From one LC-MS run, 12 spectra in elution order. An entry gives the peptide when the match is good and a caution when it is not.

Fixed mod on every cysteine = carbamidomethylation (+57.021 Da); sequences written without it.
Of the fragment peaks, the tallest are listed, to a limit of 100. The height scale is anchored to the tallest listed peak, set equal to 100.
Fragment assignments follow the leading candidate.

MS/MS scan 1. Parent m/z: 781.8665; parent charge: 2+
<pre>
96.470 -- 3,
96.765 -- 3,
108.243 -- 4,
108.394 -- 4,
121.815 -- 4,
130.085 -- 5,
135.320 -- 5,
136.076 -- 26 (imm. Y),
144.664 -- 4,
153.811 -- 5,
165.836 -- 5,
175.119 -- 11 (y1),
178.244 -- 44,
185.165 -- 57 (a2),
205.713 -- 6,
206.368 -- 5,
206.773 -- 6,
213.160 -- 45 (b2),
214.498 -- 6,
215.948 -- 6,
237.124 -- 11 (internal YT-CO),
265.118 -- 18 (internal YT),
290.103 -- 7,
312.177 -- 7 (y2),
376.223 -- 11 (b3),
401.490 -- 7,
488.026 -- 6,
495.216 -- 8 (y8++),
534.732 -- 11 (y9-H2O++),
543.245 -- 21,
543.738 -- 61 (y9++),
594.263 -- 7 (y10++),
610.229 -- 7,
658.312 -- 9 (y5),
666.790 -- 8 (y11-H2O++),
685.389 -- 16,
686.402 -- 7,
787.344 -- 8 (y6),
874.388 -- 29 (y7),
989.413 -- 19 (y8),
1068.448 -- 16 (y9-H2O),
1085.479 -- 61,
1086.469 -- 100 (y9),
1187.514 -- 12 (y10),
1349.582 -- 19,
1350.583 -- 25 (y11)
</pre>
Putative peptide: VIYTPN[Deamidated]SECSVHR
Chance of being right: 99%
PTMs: deamidation on N6 | Chemical formula: C66H103N19O23S | Backbone bonds with an ion: 9 of 12 | Stretches of unproven order: V1-I2, C9-V11

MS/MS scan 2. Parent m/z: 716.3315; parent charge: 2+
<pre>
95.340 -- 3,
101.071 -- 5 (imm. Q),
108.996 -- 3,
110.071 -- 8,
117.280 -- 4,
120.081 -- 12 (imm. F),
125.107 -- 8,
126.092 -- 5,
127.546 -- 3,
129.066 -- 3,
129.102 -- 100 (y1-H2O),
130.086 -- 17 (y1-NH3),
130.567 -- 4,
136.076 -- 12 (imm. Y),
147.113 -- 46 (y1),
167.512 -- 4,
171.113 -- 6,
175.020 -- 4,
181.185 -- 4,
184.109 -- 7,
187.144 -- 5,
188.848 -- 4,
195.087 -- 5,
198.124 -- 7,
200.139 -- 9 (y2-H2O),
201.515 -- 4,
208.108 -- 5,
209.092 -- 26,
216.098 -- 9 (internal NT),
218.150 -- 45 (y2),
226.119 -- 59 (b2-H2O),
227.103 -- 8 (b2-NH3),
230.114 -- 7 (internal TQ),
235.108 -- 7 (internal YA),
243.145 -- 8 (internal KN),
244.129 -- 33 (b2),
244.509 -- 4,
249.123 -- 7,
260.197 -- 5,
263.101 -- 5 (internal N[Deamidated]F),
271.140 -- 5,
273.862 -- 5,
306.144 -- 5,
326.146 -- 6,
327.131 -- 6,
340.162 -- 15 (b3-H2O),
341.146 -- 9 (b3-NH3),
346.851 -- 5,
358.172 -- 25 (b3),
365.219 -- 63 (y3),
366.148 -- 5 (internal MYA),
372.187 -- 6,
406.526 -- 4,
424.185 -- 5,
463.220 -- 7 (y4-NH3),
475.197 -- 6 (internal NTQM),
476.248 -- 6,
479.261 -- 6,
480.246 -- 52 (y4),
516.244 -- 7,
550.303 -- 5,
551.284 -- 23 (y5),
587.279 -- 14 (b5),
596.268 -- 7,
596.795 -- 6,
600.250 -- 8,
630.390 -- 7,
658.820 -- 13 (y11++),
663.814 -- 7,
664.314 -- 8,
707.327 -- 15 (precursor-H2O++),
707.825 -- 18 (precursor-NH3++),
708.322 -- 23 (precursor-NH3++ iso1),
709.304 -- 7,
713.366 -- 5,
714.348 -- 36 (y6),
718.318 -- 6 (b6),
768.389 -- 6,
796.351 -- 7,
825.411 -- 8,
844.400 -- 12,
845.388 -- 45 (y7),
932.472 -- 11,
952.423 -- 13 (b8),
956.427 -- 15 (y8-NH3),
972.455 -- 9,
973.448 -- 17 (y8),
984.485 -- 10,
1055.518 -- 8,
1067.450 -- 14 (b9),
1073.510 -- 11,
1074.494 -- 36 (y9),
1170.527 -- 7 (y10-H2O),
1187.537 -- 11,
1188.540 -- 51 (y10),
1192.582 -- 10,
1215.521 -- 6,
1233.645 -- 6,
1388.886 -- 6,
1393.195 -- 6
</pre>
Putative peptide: DKNTQMYAN[Deamidated]FAK
Chance of being right: 99%
PTMs: deamidation on N9 | Chemical formula: C62H94N16O21S | Backbone bonds with an ion: 11 of 11 | Stretches of unproven order: none

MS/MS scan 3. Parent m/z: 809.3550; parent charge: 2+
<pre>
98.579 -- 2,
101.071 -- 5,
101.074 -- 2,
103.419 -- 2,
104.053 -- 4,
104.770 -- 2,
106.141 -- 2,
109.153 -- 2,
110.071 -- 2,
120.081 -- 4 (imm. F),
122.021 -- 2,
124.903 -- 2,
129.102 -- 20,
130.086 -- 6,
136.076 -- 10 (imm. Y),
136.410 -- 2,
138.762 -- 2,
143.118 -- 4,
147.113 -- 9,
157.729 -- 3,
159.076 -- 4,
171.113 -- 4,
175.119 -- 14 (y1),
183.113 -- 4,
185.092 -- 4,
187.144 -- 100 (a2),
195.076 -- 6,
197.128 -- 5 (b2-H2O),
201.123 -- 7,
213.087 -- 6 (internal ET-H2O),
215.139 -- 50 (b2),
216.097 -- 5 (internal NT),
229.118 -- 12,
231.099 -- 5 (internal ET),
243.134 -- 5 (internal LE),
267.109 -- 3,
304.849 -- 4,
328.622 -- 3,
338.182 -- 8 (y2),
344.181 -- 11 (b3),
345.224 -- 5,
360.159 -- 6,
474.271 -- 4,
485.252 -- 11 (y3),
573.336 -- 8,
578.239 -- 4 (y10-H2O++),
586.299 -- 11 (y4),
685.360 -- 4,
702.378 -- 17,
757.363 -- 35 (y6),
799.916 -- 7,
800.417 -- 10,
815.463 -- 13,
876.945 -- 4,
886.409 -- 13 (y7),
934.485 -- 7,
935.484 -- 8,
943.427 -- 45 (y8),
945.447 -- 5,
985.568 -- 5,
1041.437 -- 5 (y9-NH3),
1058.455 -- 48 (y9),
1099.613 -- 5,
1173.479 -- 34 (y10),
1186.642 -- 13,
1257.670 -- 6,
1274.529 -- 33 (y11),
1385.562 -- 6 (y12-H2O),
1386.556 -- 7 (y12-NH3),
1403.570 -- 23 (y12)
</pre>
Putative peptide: TLETDN[Deamidated]GEGNTFYR
Chance of being right: 99%
PTMs: deamidation on N6 | Chemical formula: C68H100N18O28 | Backbone bonds with an ion: 11 of 13 | Stretches of unproven order: T1-L2, G9-N10

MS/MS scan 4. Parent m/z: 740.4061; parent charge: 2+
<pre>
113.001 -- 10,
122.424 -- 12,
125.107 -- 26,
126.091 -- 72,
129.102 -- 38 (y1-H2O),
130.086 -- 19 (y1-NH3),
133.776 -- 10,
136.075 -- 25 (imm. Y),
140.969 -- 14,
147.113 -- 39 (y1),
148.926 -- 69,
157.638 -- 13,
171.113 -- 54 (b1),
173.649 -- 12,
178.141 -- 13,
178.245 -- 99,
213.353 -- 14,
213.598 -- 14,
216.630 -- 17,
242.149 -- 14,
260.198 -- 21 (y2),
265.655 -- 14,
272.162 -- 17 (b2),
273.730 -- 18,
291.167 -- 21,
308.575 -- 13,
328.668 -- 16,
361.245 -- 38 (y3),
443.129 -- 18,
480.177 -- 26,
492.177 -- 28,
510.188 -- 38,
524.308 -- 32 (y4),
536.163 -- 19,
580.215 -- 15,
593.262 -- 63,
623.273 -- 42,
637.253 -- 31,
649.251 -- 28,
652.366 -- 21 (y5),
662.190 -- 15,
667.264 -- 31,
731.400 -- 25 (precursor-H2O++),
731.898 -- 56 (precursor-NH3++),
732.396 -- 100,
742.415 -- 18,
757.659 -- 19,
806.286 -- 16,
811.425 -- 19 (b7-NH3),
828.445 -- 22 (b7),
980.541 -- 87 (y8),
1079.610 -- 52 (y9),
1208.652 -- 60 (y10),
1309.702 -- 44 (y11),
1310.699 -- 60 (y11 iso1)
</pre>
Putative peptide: [Acetyl]-KTEVSQLQYTLK
Chance of being right: 90%
PTMs: acetylation on the N-terminus | Chemical formula: C66H110N16O22 | Backbone bonds with an ion: 9 of 11 | Stretches of unproven order: S5-L7

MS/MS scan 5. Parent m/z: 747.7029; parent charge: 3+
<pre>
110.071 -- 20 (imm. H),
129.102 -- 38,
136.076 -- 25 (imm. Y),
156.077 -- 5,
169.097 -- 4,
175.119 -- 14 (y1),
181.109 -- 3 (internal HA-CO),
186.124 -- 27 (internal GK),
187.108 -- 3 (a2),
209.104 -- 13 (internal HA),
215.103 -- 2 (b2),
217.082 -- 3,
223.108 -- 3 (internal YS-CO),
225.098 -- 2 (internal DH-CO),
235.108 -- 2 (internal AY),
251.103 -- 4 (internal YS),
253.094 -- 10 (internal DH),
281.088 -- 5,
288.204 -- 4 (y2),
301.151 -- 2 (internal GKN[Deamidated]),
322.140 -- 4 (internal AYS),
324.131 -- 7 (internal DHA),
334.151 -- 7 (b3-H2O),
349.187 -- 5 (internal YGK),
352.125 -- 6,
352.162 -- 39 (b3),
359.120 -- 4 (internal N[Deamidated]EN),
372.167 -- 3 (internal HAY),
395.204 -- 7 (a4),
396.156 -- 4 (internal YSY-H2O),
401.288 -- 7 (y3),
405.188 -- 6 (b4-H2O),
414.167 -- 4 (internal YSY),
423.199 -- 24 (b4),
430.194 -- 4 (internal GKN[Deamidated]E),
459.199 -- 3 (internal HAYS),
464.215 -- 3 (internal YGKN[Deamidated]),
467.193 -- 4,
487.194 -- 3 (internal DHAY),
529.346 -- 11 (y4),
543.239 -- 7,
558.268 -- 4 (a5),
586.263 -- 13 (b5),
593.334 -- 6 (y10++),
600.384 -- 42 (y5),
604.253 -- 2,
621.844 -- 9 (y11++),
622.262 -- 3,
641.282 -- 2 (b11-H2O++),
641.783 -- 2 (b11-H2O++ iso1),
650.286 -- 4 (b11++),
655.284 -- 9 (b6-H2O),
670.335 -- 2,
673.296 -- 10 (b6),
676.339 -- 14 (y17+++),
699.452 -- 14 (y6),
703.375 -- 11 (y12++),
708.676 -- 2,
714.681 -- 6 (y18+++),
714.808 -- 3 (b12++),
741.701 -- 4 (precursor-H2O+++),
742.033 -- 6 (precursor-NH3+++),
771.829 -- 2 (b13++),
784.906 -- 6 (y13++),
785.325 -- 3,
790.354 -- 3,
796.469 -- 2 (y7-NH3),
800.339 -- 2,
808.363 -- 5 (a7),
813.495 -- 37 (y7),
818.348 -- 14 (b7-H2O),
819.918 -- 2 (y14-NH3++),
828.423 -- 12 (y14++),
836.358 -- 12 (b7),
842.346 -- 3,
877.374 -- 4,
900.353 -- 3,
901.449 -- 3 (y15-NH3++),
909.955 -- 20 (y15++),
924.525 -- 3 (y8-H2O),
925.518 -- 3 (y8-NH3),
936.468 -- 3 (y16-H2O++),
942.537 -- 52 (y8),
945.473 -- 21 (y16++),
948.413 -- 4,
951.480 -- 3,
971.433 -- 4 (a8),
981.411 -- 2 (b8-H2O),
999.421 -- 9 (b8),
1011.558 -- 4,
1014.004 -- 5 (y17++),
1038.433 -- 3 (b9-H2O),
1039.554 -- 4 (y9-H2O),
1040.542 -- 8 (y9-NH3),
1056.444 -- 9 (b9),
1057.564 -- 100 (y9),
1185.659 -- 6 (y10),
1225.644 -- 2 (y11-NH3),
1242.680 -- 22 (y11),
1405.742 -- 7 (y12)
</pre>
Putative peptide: VDHAYSYYGKN[Deamidated]ENVAQLLR
Chance of being right: 99%
PTMs: deamidation on N11 | Chemical formula: C100H149N27O32 | Backbone bonds with an ion: 18 of 18 | Stretches of unproven order: none

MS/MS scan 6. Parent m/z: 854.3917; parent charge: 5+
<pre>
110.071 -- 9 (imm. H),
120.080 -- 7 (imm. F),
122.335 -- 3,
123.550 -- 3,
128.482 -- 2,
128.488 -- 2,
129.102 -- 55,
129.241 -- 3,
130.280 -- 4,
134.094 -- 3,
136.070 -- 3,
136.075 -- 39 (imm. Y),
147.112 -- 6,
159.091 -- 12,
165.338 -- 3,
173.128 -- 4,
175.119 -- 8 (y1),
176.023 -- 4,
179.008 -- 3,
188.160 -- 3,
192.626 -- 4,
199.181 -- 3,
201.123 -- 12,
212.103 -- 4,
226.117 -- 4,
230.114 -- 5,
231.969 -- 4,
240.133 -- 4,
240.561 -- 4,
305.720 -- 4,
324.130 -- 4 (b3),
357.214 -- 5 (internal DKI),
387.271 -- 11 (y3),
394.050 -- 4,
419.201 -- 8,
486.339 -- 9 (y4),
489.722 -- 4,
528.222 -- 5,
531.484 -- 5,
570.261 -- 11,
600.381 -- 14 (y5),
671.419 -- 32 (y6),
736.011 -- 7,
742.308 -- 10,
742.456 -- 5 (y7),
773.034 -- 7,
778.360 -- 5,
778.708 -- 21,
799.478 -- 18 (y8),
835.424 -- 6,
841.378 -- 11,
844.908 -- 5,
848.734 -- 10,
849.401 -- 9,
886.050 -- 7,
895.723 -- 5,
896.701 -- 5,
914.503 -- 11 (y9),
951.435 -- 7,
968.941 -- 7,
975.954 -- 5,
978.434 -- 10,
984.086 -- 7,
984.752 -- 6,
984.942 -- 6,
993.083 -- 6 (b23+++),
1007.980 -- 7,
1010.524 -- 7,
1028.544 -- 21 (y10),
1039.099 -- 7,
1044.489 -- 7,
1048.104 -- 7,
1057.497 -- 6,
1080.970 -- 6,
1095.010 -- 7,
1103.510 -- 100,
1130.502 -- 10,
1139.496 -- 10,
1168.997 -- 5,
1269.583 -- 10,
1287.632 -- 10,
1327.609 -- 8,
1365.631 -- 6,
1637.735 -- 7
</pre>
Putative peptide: GEHMNHQFYDNEQDKIHQHFFMYYVNDGAANVLVR selected as M+1
Chance of being right: 80%

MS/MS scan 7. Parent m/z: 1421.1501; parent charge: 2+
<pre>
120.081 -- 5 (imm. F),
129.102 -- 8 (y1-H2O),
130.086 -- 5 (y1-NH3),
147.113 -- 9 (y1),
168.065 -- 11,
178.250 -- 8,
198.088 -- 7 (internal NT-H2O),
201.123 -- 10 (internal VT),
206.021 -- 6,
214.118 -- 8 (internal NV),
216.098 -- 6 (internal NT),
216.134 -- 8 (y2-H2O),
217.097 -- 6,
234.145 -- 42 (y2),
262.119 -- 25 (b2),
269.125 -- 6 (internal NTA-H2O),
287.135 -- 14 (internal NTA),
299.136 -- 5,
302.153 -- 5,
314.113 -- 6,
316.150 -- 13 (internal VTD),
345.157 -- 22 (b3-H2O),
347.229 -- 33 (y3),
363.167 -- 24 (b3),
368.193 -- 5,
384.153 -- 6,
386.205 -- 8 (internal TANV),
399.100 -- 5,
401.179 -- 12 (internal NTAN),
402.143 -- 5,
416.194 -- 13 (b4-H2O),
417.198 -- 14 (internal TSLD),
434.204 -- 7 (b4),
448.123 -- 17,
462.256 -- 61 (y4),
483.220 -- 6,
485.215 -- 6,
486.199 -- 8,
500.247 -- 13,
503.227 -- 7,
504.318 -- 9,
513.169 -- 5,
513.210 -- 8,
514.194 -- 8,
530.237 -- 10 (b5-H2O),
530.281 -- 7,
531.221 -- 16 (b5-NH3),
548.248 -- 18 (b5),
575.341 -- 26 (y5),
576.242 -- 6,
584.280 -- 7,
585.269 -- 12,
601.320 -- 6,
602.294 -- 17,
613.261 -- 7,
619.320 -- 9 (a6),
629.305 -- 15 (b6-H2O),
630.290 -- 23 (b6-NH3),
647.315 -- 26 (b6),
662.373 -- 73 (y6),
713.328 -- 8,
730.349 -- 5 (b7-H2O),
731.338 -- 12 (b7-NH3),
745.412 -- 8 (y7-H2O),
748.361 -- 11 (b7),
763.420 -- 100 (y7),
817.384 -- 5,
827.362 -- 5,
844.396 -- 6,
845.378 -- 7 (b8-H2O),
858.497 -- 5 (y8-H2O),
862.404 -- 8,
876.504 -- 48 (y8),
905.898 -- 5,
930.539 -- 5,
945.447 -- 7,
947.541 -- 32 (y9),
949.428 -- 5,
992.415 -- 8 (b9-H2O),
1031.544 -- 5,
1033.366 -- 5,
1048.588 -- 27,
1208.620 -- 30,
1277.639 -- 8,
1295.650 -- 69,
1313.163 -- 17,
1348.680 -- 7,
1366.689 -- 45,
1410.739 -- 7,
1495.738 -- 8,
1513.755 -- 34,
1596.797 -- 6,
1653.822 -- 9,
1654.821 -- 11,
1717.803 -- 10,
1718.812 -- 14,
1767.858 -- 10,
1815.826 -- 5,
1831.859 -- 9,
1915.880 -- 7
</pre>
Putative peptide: FNTANVTDM[Oxidation]NGMFANCSALTSLDLSK selected as M+3
Chance of being right: 90%
PTMs: oxidation on M9 | Chemical formula: C118H188N32O43S3 | Backbone bonds with an ion: 15 of 25 | Stretches of unproven order: F1-N2, D8-S17

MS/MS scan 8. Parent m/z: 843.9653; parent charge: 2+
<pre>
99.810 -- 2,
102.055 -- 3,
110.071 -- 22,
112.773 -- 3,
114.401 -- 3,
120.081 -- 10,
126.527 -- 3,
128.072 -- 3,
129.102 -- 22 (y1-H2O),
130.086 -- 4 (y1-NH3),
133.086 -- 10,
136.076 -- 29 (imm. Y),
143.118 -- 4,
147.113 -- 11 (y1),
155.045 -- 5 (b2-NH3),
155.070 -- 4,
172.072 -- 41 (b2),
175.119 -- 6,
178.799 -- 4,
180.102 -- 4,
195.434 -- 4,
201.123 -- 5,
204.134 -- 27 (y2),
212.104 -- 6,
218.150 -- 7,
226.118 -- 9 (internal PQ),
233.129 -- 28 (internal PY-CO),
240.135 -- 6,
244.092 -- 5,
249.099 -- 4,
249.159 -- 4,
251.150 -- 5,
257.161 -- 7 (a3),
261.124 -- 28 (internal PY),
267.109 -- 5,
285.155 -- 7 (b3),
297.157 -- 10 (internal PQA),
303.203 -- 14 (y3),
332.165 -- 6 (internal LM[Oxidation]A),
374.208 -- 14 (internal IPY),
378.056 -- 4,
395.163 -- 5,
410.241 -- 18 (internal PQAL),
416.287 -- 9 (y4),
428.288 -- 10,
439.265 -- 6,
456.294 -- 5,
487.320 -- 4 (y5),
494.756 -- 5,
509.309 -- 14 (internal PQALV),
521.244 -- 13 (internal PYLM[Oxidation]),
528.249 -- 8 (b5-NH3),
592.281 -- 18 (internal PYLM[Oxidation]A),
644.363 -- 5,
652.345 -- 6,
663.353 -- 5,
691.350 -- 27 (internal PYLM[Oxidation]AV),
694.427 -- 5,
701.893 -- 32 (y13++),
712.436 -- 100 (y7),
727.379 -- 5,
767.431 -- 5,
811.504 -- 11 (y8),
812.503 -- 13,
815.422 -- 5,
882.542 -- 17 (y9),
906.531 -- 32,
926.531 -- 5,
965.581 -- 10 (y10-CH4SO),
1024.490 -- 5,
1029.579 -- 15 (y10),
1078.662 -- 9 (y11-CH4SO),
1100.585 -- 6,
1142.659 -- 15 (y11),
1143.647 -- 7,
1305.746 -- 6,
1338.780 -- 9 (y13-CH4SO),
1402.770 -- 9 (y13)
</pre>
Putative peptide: GNIPYLM[Oxidation]AVPQALVGK
Chance of being right: 99%
PTMs: oxidation on M7 | Chemical formula: C77H127N19O21S | Backbone bonds with an ion: 12 of 15 | Stretches of unproven order: G1-N2, P4-Y5, P10-Q11

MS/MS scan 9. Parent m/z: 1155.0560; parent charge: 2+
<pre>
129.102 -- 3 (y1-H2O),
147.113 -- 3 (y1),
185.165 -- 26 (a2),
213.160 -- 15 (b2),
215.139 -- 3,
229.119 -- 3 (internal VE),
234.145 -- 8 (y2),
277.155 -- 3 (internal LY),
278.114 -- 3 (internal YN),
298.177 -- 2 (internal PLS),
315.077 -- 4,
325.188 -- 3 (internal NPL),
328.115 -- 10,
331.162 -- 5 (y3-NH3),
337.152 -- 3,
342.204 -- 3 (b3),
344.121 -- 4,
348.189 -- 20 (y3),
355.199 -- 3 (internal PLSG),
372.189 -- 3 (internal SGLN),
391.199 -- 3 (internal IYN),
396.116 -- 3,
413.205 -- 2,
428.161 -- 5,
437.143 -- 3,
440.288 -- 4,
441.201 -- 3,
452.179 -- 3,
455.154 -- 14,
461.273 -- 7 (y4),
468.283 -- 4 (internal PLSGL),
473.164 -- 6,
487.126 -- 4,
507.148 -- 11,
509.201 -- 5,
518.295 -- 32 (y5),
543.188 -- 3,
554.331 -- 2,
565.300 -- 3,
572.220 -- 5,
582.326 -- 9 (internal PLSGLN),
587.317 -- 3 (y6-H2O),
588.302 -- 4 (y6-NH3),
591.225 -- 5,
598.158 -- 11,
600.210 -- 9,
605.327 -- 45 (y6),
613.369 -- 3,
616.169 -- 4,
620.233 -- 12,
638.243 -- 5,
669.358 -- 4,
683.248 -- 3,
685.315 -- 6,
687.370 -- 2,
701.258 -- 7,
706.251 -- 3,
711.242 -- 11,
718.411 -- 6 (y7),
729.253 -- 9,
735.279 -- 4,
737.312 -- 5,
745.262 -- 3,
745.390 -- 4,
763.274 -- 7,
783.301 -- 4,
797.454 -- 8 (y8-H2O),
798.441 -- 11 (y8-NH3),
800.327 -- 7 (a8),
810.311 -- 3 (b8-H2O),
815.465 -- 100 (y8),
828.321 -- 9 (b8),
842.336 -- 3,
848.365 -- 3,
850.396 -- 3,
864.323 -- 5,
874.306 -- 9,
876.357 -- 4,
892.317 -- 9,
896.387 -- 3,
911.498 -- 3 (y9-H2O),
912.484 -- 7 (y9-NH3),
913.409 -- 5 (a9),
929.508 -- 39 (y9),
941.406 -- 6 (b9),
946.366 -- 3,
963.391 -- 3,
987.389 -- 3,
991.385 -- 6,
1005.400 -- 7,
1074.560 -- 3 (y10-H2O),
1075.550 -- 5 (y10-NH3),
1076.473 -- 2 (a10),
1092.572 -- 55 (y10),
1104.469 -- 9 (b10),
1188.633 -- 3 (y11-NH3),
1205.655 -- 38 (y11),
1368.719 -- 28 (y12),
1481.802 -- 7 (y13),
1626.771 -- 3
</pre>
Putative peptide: IVEGD[Dehydrated]DGCLYIYNPLSGLNSK
Chance of being right: 45%
Other contenders: IVEGDD[Dehydrated]GCLYIYNPLSGLNSK (45%)

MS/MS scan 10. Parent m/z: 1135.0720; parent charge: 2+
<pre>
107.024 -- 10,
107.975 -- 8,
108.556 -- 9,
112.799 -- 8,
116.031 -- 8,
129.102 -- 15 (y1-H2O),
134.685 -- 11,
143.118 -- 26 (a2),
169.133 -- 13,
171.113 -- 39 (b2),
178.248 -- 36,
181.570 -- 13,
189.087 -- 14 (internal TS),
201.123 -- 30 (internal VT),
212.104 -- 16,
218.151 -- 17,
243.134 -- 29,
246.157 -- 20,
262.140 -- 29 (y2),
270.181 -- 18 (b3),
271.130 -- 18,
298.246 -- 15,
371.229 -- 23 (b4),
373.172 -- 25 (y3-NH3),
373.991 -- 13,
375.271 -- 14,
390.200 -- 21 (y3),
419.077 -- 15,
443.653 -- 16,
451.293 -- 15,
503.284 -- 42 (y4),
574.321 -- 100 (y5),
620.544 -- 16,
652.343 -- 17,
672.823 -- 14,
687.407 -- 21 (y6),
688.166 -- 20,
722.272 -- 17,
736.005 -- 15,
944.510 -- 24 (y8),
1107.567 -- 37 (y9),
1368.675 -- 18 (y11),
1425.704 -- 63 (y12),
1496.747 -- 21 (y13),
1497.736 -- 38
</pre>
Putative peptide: GIVTSSDIAGNFYNE[Methyl]IALQDK
Chance of being right: 90%
PTMs: methylation on E15 | Chemical formula: C100H157N25O35 | Backbone bonds with an ion: 13 of 20 | Stretches of unproven order: G1-I2, S5-I8, N11-F12, N14-E15, D20-K21

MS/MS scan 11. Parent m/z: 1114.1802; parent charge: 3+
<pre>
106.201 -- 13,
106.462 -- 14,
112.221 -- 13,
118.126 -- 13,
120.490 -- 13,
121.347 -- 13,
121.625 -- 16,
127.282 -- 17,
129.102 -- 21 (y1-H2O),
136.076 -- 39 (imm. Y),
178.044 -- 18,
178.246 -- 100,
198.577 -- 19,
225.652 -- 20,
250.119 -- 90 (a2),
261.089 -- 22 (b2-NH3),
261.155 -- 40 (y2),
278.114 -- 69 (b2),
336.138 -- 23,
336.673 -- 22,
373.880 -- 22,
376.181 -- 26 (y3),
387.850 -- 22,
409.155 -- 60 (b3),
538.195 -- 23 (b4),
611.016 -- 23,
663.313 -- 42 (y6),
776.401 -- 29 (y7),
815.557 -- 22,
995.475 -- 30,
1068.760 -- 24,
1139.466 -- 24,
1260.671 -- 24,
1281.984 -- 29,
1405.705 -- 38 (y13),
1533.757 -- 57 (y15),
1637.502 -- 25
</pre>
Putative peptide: NYMEYTWDGSTLTMLGAGSKDEILGMVDNK selected as M+1
Chance of being right: 90%
PTMs: none | Chemical formula: C144H223N35O50S3 | Backbone bonds with an ion: 9 of 29 | Stretches of unproven order: N1-Y2, Y5-L15, G16-A17, G18-I23, G25-V27, N29-K30

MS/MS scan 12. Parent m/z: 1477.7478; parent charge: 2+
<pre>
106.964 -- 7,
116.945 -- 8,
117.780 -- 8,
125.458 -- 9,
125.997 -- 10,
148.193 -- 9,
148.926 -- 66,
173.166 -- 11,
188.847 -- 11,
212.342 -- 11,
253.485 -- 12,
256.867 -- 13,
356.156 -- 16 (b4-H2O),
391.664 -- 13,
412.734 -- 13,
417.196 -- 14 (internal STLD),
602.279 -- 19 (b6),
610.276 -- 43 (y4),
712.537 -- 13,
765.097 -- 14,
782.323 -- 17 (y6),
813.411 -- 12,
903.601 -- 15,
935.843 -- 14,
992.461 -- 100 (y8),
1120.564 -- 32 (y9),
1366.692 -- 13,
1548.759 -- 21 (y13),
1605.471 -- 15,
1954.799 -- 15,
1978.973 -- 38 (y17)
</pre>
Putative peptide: NASTLDIIFGPLYSNQVKPLGDFCQR selected as M+1
Chance of being right: 90%
PTMs: only the fixed ones | Chemical formula: C132H205N35O40S | Backbone bonds with an ion: 7 of 25 | Stretches of unproven order: N1-D6, I7-F9, G10-Y13, S14-V17, P19-L20, G21-D22, F23-R26

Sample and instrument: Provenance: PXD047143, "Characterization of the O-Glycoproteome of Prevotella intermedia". The sample originates from Prevotella intermedia ATCC 25611 = DSM 20706. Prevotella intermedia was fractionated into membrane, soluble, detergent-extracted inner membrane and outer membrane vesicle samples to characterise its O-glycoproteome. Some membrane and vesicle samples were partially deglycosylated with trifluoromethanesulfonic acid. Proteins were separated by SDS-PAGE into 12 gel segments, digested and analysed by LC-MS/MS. Recorded for this sample: strain: ATCC 25611. Proteins were proteolysed with trypsin. The experiment used Orbitrap Fusion Lumos as its mass spectrometer.